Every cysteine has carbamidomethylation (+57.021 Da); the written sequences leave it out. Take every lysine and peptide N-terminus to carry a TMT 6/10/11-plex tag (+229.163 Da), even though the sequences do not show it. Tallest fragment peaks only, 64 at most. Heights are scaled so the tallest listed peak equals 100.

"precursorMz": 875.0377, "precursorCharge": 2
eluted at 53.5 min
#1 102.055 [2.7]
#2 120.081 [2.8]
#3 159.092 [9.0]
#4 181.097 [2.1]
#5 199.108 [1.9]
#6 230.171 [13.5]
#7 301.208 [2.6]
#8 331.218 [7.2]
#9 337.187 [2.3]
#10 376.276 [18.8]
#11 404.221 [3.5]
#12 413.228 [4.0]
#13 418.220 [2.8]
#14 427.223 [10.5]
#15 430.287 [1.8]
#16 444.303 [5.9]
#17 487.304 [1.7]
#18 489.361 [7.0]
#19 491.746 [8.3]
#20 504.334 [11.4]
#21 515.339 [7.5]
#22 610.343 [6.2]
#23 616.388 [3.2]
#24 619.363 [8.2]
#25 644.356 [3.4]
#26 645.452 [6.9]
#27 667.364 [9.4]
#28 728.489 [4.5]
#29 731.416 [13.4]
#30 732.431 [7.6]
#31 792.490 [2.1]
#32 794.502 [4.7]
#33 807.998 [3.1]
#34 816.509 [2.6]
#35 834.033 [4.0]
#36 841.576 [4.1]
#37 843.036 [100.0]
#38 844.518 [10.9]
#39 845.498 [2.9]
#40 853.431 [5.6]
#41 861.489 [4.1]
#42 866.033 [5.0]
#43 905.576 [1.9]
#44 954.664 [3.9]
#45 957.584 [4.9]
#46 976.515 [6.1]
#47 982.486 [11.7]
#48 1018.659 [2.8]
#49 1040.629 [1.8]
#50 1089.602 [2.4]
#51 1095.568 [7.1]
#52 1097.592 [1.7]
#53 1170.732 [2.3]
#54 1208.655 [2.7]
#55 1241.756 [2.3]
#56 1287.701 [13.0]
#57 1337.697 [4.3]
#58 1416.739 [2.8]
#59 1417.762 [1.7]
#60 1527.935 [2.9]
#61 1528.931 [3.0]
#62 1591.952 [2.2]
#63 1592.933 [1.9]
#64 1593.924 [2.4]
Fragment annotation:
376.276	y1 +K
489.361	y2 +L
645.452	y4 +GV
792.490	y5 +M(ox)
905.576	y6 +L
1018.659	y7 +I
331.218	b1 +T
444.303	b2 +L
515.339	b3 +A
616.388	b4 +T
731.416	b5 +D
957.584	b7 +IL
728.489	y5-CH4SO
841.576	y6-CH4SO
954.664	y7-CH4SO
1170.732	y9-CH4SO
1040.629	b8-CH4SO
843.036	precursor-CH4SO^2
866.033	precursor-H2O^2
230.171	tag ion
Shortlist:
  TLATDILM(ox)GVLK: 99%
Chemical formula: C73[13C]8H143N15[15N]2O22S
Theoretical neutral mass: 1748.0523 Da
Precursor error: +4.9 ppm
Bond coverage: 10 of 11
Taxon: Rattus norvegicus
Observed mass: 1748.061 Da
Order taken from the database: G9-V10

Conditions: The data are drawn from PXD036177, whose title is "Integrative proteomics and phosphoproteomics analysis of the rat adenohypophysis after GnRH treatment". Biological source: Rattus norvegicus. Conditions of this sample: material: adenohypophysis; multiplexed conditions: negative control and GnRH (gonadorelin) treated. Proteins were digested with trypsin. MS2 spectra: HCD, acquired on Q Exactive HF.